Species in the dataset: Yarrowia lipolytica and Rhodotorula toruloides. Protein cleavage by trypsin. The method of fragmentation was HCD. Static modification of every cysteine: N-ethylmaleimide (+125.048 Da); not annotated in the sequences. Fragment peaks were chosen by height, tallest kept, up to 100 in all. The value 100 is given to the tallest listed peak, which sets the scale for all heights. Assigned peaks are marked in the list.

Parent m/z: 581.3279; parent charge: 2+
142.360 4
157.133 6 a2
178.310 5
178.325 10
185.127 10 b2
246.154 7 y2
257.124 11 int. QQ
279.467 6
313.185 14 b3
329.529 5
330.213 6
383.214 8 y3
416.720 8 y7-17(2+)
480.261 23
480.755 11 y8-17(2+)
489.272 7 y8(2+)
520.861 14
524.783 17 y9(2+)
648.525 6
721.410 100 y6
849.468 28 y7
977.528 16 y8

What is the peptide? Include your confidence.
- IAQQPLQHAR, probability 99%

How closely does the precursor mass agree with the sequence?
Error -0.2 ppm vs. calculated m/z 581.3280.